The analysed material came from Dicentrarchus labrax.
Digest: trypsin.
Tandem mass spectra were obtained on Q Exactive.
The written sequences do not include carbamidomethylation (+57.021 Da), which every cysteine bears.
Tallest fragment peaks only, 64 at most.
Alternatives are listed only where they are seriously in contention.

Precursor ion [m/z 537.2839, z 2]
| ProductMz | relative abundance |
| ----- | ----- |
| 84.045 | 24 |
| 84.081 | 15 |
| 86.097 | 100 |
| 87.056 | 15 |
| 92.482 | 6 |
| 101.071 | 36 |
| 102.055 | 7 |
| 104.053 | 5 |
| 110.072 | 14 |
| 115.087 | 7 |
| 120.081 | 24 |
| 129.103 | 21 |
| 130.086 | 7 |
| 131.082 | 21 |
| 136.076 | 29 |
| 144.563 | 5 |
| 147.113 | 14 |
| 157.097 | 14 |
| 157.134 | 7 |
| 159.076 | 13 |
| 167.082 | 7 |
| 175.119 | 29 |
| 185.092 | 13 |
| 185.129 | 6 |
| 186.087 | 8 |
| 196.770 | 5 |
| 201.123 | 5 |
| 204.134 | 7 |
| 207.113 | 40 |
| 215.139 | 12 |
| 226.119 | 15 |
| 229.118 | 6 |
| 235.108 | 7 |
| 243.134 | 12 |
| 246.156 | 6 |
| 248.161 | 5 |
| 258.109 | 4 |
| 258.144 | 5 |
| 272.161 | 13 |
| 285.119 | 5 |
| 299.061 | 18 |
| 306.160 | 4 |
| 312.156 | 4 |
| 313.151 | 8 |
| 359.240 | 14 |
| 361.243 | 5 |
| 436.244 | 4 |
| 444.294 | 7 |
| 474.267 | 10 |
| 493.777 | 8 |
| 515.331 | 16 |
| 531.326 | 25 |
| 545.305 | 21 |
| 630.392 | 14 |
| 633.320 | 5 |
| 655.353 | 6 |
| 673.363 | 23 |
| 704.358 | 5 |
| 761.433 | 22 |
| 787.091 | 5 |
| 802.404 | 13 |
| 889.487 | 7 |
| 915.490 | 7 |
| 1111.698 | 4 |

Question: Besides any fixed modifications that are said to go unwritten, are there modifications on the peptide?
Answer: The answer is no.

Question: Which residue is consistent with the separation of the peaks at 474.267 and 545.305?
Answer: Difference 71.038, in line with alanine (A) (residue mass 71.037).

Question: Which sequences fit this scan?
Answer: SALEQADALR (prob. 0.99)

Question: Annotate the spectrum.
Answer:
86.10  Imm-L/I
101.07  Imm-Q
175.12  y1
84.05  Imm-E-H2O
673.36  y6
545.31  y5
131.08  a2
359.24  y3
272.16  b3
802.40  y7
159.08  b2
474.27  y4
102.06  Imm-E
915.49  y8
655.35  y6-H2O
258.11  int. ADA

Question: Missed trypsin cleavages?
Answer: Count: 0.

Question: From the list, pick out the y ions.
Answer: y1, y3, y4, y5, y6, y7 and y8.

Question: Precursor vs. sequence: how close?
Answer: Computed m/z 537.2829, giving +1.8 ppm error.

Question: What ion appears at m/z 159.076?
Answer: m/z 159.076, ion b2, the first 2 residues (SA), charge 1+.